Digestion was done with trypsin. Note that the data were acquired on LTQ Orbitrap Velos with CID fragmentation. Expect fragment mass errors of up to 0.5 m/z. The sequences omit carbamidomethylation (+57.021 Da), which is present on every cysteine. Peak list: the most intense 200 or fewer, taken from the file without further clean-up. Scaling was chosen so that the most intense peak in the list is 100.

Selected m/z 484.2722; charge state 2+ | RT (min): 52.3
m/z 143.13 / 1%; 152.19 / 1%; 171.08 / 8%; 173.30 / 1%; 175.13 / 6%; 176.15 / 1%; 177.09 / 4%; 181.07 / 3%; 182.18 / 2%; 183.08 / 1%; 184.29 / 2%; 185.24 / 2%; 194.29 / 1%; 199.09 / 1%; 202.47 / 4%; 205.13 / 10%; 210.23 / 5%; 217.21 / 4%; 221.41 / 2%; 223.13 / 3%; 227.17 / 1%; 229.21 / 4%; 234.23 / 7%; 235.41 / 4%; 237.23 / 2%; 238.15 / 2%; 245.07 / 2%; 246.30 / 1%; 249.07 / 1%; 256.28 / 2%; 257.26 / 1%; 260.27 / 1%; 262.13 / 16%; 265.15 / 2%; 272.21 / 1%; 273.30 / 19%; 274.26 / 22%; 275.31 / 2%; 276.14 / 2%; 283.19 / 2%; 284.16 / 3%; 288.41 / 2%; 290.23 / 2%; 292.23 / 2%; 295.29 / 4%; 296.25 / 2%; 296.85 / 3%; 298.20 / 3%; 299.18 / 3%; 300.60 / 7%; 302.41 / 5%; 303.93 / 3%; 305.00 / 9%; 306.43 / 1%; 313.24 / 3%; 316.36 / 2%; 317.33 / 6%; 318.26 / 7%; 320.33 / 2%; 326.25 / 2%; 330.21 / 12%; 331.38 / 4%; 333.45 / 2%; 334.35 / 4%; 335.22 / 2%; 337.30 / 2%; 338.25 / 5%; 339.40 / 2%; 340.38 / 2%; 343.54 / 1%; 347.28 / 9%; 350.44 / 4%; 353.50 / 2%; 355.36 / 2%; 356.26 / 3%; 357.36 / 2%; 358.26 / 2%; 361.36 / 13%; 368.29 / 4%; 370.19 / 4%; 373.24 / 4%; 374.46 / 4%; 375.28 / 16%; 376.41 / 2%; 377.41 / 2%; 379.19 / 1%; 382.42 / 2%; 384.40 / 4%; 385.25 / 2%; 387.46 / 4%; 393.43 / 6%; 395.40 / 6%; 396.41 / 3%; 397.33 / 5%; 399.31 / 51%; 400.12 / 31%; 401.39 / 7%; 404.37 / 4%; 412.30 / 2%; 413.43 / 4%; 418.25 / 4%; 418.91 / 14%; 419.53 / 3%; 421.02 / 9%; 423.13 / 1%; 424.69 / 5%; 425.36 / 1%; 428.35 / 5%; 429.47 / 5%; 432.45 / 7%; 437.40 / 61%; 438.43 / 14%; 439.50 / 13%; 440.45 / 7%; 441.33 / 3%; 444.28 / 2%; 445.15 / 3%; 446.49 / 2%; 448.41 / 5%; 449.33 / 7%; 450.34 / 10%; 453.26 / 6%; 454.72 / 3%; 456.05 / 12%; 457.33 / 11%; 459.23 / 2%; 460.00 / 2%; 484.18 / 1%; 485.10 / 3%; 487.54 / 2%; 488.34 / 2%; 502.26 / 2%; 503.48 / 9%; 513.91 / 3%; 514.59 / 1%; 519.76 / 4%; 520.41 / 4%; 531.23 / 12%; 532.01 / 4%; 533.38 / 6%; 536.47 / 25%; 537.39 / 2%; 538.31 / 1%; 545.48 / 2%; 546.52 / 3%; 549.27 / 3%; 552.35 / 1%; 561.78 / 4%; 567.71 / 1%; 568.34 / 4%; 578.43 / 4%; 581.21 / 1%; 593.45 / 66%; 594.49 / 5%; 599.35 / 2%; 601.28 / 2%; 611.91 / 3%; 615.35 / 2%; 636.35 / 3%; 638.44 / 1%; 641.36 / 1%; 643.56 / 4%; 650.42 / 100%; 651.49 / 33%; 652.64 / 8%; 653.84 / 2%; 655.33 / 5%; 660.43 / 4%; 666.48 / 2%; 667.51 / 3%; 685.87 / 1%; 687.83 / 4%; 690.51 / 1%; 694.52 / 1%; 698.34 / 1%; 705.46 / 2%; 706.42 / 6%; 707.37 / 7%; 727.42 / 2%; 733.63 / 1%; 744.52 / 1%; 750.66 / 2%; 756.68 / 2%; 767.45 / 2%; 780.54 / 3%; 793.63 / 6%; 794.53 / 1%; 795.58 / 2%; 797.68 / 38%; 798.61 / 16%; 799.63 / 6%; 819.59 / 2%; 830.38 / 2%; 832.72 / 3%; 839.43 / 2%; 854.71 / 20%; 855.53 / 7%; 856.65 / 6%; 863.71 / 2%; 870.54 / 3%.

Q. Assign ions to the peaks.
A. 175.13 y(1) +R; 274.26 y(2) +V; 437.40 y(3) +Y; 536.47 y(4) +V; 593.45 y(5) +G; 650.42 y(6) +G; 797.68 y(7) +F; 399.31 y(7)(2+); 318.26 b(3) +LGF; 375.28 b(4) +G; 347.28 a(4); 376.41 b(4) iso1; 438.43 y(3) iso1; 537.39 y(4) iso1; 594.49 y(5) iso1; 651.49 y(6) iso1; 798.61 y(7) iso1

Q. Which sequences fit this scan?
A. LGFGGVYVR 99%

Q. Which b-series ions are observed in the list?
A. b3 and b4.

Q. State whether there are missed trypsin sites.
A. None present.

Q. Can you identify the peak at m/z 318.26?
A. m/z 318.26 is b(3): the first 3 residues (LGF), charge 1+.

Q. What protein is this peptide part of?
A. Isobutyryl-CoA dehydrogenase, mitochondrial (ACAD8, A0A8D1AWR9), residues 84 to 92.